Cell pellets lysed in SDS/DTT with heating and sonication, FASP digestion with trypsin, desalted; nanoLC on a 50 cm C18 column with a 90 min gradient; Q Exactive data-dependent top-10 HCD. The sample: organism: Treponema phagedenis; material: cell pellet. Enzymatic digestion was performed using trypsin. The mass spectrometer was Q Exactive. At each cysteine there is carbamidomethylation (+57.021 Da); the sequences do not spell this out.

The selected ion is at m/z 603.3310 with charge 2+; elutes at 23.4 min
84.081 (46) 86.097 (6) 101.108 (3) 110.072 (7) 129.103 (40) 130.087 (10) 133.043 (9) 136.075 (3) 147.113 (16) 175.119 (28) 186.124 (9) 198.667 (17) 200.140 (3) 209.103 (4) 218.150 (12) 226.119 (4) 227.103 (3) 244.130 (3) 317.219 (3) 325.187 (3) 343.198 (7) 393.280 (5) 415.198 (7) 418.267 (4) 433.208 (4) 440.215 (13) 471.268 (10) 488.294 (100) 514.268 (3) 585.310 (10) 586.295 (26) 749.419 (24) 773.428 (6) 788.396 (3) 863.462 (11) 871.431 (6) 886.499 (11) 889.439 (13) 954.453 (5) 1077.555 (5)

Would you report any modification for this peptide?
No, there is none to report.

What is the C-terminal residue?
Lysine (K).

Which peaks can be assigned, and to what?
84.08 imm(K-NH3), 129.10 y1-H2O, 749.42 y7, 147.11 y1, 889.44 b8, 440.22 b4-NH3, 218.15 y2, 863.46 y8, 130.09 y1-NH3, 343.20 b3, 871.43 b8-H2O, 1077.56 y10, 418.27 y4, 226.12 b2-H2O, 433.21 int PAYT, 317.22 y3, 136.08 imm(Y), 244.13 b2, 200.14 y2-H2O, 788.40 b7, 325.19 b3-H2O, 101.11 a1, 227.10 b2-NH3

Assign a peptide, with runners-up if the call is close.
KDVNPAYTVAK (99%)

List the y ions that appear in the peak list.
y1, y2, y3, y4, y7, y8 and y10.

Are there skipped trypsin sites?
Cleavage was missed after K1, for a total of 1.